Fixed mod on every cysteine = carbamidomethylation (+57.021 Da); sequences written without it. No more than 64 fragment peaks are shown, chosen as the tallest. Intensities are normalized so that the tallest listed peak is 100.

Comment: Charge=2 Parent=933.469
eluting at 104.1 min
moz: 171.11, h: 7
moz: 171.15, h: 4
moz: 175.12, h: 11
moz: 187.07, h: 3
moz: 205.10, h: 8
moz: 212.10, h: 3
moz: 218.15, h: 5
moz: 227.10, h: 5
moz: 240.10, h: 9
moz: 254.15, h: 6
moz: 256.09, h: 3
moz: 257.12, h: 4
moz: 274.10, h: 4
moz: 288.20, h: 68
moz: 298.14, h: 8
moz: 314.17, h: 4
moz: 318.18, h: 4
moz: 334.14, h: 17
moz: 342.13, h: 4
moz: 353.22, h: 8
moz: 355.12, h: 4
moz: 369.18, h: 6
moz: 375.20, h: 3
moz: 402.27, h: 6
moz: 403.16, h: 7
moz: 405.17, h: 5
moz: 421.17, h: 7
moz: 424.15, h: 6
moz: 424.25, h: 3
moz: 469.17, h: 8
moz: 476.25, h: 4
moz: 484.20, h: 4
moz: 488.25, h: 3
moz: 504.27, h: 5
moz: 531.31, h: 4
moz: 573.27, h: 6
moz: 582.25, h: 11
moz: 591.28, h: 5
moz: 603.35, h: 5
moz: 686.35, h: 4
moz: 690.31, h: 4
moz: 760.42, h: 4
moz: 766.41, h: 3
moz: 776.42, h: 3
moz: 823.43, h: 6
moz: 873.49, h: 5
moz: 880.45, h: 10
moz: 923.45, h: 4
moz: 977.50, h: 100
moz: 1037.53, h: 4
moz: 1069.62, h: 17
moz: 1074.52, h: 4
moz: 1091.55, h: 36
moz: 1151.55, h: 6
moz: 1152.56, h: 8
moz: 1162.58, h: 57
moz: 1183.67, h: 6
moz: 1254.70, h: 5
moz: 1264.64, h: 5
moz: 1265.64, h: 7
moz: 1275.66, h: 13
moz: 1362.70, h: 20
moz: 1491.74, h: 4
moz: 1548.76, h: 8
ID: AVFGESIANPGGYVTDIR (confidence 99%)
Calculated monoisotopic mass: 1864.9319 Da
Backbone bonds with an ion: 15 of 17
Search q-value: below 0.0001
Observed mass: 1864.923 Da
Residues whose order the peaks leave open: A1-V2, T15-D16
Marked peaks: 175.12 [y1]; 288.20 [y2]; 504.27 [y4]; 603.35 [y5]; 766.41 [y6]; 823.43 [y7]; 880.45 [y8]; 977.50 [y9]; 1091.55 [y10]; 1162.58 [y11]; 1275.66 [y12]; 1362.70 [y13]; 1491.74 [y14]; 1548.76 [y15]; 171.11 [b2]; 318.18 [b3]; 375.20 [b4]; 591.28 [b6]; 1074.52 [y10-NH3]; 573.27 [b6-H2O]; 686.35 [b7-H2O]; 187.07 [internal GE]; 205.10 [internal FG]; 212.10 [internal NP]; 256.09 [internal GES-H2O]; 274.10 [internal GES]; 334.14 [internal FGE]; 421.17 [internal FGES]
Likely interfering peptide: VVDPEAANPVLNLASVEK (2+, m/z 933.00): 314.17 [b3]; 760.42 [y7]; 1069.62 [y10]; 1183.67 [y11]; 1254.70 [y12]

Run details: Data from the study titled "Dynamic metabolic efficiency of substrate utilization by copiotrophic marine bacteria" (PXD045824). The study covers Alteromonas macleodii and Ruegeria pomeroyi DSS-3. The protease here was trypsin. Measurements were performed with Orbitrap Fusion as the instrument.